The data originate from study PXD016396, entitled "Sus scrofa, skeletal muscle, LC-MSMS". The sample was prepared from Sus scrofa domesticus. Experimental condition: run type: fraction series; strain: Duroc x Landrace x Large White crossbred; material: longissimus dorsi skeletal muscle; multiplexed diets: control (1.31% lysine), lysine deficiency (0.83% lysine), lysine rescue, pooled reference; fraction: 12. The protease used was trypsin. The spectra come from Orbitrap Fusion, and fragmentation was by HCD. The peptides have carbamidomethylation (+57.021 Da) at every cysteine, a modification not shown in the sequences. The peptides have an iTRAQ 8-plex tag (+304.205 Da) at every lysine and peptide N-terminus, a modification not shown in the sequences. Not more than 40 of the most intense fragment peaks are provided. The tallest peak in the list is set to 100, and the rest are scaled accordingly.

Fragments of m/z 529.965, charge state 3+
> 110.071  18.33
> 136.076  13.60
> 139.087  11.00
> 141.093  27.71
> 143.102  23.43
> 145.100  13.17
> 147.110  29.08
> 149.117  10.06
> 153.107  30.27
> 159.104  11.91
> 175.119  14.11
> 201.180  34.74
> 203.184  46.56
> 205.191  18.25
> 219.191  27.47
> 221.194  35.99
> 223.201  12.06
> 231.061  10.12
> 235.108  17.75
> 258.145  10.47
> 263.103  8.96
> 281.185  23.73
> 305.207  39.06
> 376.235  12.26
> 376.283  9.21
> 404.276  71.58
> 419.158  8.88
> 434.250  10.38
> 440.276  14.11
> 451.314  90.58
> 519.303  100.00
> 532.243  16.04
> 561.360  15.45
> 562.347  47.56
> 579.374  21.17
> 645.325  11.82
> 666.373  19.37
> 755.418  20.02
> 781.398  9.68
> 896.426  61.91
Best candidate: VDFDDIQK [0.99]
PTMs: only the fixed ones
Calculated monoisotopic mass: 1586.8765 Da
Share of listed intensity explained: 47%
Backbone bonds with an ion: 7 of 7
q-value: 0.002
Protein: Troponin T, fast skeletal muscle (TNNT3, Q75NG9)
Position in protein: 67-74
Taxon: Sus scrofa
Precursor neutral mass: 1586.873 Da
Marked peaks: b2 519.303, y1 451.314, b1 404.276, b5 896.426, y2-NH3 562.347, y2 579.374, b3 666.373, int. DF-CO 235.108, y2-H2O 561.360, int. DD 231.061, b4 781.398, a1 376.283, int. DF 263.103